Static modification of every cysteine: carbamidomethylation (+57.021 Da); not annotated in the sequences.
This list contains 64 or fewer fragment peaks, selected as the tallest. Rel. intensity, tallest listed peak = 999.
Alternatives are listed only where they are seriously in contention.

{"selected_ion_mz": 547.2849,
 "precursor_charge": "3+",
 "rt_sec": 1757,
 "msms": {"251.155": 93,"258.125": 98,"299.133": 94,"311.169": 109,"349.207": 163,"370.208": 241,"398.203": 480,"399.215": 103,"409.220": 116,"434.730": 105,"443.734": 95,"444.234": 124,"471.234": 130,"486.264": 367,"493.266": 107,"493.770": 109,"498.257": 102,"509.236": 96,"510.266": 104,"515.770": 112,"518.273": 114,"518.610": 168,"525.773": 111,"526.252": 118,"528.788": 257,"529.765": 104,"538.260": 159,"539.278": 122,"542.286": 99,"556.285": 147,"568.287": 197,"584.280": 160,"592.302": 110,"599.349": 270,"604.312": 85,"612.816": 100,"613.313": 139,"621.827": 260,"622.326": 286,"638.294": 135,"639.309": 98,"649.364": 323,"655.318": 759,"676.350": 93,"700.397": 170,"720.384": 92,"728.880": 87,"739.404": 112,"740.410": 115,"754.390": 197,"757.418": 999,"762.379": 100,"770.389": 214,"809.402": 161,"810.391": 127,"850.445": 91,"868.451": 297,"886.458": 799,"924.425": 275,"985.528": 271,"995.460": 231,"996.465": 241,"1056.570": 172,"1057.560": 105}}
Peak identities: y3 = 349.207; y4 = 486.264; y5 = 599.349; y6 = 700.397; y7 = 757.418; y8 = 886.458; y8++ = 443.734; y9 = 985.528; y9++ = 493.266; y10 = 1056.570; y10++ = 528.788; y11++ = 621.827; y14+++ = 518.273; b3 = 299.133; b4 = 398.203; b5 = 584.280; b6 = 655.318; b7 = 754.390; y7-H2O = 739.404; y7-H2O++ = 370.208; y8-H2O = 868.451; y8-H2O++ = 434.730; y11-H2O++ = 612.816; y11-NH3++ = 613.313; b6-NH3 = 638.294; a5 = 556.285; internal WA = 258.125; internal PNV = 311.169; internal GTLH = 409.220; internal NVWA = 471.234; internal PNVWA = 568.287; y9++ iso1 = 493.770; y14+++ iso1 = 518.610; y11++ iso1 = 622.326
Shortlist:
#1 SPNVWAVEGTLHTTK: 98%
PTMs: none | Calculated monoisotopic mass: 1638.8366 Da | Error: -2.3 ppm | Matched intensity: 67% | Cleavages seen: 11 of 14 | Stretches of unproven order: P2-N3, T13-K15

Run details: Sample: Flavobacterium sp. F52. The sample: strain: DSM2064 (UW101); material: whole cells; medium: minimal A medium with xyloglucan. The protease here was trypsin. Instrument of acquisition: Orbitrap Fusion.